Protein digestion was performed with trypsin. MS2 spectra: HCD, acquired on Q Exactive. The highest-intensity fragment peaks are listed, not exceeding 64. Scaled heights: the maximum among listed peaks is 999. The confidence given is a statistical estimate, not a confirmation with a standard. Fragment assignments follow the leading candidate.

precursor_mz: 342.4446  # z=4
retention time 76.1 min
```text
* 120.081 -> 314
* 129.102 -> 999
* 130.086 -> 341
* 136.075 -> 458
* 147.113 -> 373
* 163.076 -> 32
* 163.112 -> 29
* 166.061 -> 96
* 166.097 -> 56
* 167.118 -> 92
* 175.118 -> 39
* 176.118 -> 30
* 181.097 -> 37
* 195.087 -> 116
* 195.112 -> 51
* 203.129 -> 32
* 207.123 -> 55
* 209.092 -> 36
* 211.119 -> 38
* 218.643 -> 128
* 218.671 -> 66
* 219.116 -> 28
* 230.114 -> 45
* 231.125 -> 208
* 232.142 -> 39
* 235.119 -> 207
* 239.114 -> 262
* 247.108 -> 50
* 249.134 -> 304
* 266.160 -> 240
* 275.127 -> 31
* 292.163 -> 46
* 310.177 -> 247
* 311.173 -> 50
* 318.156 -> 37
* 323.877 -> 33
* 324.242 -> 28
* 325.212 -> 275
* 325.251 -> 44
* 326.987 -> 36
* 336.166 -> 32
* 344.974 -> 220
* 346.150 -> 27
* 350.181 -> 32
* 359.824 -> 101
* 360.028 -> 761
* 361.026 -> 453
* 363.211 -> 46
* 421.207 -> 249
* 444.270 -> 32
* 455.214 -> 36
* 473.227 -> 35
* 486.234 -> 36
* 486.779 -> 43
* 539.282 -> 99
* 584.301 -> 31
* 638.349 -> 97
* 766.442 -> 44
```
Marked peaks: 129.102 -> y1-H2O, 130.086 -> y1-NH3, 136.075 -> imm. Y, 147.113 -> y1, 249.134 -> b2-NH3, 266.160 -> b2, 292.163 -> y2-H2O, 310.177 -> y2, 318.156 -> internal HTP-H2O, 336.166 -> internal HTP, 350.181 -> b3-NH3, 363.211 -> internal PHK, 421.207 -> y3-NH3, 473.227 -> internal HTPH, 539.282 -> y4, 638.349 -> y5, 766.442 -> y6
Best hit: KHTPHKVTQYK [0.99]
Modified residues: none | Molecular formula: C62H99N19O16 | Calculated monoisotopic mass: 1365.7517 Da | Intensity explained: 46% | Cleavages seen: 6 of 10 | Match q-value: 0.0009 | Order not fixed by the main ion series: K1-H2, T3-H5, T8-Q9